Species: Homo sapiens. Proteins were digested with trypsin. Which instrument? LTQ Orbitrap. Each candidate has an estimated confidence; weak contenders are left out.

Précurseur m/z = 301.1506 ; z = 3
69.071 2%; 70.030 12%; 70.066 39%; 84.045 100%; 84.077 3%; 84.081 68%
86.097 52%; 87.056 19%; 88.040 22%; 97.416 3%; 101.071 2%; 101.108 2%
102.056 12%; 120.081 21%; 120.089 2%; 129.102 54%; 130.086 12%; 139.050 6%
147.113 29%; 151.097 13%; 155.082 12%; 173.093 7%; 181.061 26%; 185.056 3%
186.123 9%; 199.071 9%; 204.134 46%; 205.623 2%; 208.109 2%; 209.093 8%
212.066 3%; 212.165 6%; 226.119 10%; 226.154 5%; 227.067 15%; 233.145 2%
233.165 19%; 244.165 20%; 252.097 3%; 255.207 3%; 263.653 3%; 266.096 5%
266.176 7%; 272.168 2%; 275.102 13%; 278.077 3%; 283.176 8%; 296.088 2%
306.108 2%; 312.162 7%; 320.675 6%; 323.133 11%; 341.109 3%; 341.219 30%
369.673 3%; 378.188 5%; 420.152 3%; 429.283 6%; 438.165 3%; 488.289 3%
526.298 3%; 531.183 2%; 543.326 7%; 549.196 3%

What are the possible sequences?
EDNNKPGK
Assignment confidence: secure
Alternatives: none found

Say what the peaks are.
imm(P) = 70.066, imm(E-18) = 84.045, imm(K-17) = 84.081, imm(N) = 87.056, imm(D) = 88.040, imm(K) = 101.108, a1 = 102.056, y1-18 = 129.102, y1-17 = 130.086, y1 = 147.113, y3(2+) = 151.097, y2-18 = 186.123, y2 = 204.134, b2-18 = 227.067, y5-17(2+) = 263.653, y5(2+) = 272.168, y3-18 = 283.176, y6-17(2+) = 320.675, b3-18 = 341.109, y7-17(2+) = 378.188, y4 = 429.283, y5-17 = 526.298, y5 = 543.326

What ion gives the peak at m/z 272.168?
Peak m/z 272.168 -> y5(2+): the last 5 residues (NKPGK), charge 2+.

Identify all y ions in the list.
y1, y2, y3, y4 and y5.

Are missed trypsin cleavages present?
None present.

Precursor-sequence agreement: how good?
Error -0.2 ppm vs. calculated m/z 301.1506.